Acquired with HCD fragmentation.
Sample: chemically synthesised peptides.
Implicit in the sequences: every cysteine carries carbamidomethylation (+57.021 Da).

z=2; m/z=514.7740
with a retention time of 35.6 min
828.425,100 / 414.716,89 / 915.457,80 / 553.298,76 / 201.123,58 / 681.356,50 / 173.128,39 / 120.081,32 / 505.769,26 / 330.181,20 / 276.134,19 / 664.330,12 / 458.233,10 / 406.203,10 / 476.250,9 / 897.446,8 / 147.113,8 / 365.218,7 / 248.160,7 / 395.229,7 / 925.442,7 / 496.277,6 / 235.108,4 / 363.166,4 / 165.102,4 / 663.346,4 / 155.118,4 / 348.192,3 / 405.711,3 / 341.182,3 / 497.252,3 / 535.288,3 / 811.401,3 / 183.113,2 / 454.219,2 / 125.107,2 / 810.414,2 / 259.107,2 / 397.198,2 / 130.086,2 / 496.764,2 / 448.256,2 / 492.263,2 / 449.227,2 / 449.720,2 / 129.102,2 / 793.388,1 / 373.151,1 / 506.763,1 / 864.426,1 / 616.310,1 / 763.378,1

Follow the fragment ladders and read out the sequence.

The precursor m/z of 514.7740 at charge 2+ translates to a neutral mass of 1027.533 Da.

y series | from C-terminus | start H2O + H+ (19.018):
y1 147.113: +128.095 = K
y2 248.160: +101.047 = T
y3 395.229: +147.069 = F
y4 496.277: +101.048 = T
y5 553.298: +57.021 = G
y6 681.356: +128.058 = Q
y7 828.425: +147.069 = F
y8 915.457: +87.032 = S
Step from the last y ion to MH+: 113.08 = L/I

Start at 1.007 (a proton) and follow the b series from the N-terminus:
b2 201.123: +200.116 = a gap (could be L/I + S, or T + V, in either order)
b3 348.192: +147.069 = F
b4 476.250: +128.058 = Q

The peptide comes out as LSFQGTFTK, calculated mass 1027.534 Da. The steps do not tell L from I, so the letters chosen there are not shown by the ladders.

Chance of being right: 99%
Ions assigned: y(1) (147.113) | y(2) (248.160) | y(3) (395.229) | y(4) (496.277) | y(5) (553.298) | y(6) (681.356) | y(6)++ (341.182) | y(7) (828.425) | y(7)++ (414.716) | y(8) (915.457) | y(8)++ (458.233) | b(2) (201.123) | b(3) (348.192) | b(4) (476.250) | y(1)-H2O (129.102) | y(1)-NH3 (130.086) | y(5)-H2O (535.288) | y(6)-H2O (663.346) | y(6)-NH3 (664.330) | y(7)-H2O (810.414) | y(7)-NH3 (811.401) | y(7)-H2O++ (405.711) | y(7)-NH3++ (406.203) | y(8)-H2O (897.446) | y(8)-H2O++ (449.227) | y(8)-NH3++ (449.720) | b(2)-H2O (183.113) | b(3)-H2O (330.181) | b(6)-H2O (616.310) | b(7)-H2O (763.378) | b(8)-H2O (864.426) | a(2) (173.128) | a(4) (448.256) | parent-H2O++ (505.769) | int. SF (235.108) | int. FQ (276.134) | int. SFQ (363.166) | imm F (120.081)